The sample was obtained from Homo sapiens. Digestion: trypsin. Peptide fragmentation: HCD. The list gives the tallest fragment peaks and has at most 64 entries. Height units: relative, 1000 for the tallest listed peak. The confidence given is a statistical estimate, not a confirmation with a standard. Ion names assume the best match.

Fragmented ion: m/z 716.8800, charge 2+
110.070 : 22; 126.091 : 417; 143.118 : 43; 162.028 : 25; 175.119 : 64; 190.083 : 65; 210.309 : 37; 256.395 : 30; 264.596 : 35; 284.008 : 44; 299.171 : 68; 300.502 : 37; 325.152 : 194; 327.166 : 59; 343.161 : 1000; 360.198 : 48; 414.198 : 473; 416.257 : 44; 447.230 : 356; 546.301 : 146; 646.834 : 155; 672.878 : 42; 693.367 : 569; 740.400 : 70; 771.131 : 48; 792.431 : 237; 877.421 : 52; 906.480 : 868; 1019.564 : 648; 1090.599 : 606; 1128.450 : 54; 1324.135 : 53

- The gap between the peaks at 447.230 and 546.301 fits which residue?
  Observed difference: 99.071. Matching residue: valine (V). Residue mass: 99.068.

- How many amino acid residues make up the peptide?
  Residue count: 13.

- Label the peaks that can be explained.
  y1 +R = 175.12, y3 +AN = 360.20, y4 +S = 447.23, y5 +V = 546.30, y6 +F = 693.37, y7 +V = 792.43, y8 +N = 906.48, y9 +I = 1019.56, y10 +A = 1090.60, b3 +[+42.0106]-DGK = 343.16, b4 +A = 414.20, b7 +INV = 740.40, b3-H2O = 325.15, int. AIN = 299.17

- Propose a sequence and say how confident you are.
  [+42.0106]-DGKAINVFVSANR (confidence 0.98)

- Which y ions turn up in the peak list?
  y1, y3, y4, y5, y6, y7, y8, y9 and y10.